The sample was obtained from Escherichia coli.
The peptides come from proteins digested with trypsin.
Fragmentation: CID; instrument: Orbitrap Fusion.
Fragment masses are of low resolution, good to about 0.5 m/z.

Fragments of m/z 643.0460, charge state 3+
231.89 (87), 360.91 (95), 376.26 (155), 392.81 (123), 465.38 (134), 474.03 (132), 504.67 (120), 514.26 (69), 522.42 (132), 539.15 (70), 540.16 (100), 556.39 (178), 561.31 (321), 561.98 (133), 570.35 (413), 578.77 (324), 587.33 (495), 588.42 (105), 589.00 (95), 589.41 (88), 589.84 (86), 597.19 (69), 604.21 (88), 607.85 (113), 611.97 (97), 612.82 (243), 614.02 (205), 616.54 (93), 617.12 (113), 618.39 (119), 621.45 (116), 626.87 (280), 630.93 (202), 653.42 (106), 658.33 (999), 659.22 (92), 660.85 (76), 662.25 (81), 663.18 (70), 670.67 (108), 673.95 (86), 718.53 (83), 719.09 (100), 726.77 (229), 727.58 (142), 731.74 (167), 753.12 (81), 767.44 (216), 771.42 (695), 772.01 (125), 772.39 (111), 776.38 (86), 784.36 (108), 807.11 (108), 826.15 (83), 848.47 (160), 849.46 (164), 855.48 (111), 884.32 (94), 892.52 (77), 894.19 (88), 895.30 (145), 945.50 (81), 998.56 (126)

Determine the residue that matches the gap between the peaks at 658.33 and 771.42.
The interval measures 113.09 and matches leucine or isoleucine (L/I), residue mass 113.08.

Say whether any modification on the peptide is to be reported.
Yes. Reportable: a TMT 6/10/11-plex tag on K2.

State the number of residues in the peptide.
Number of residues: 16.

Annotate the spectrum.
465.38 -> b7^2; 522.42 -> b8^2; 578.77 -> b9^2; 587.33 -> y5; 588.42 -> y5 13C; 658.33 -> y6; 659.22 -> y6 13C; 718.53 -> b12-18^2; 771.42 -> y7; 848.47 -> b14^2; 998.56 -> y9

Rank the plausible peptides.
LK[TMT6plex]GNTGENLLALLEGR (0.99)

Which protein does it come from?
Small ribosomal subunit protein uS4 (rpsD, P0A7W0), residues 82 to 97.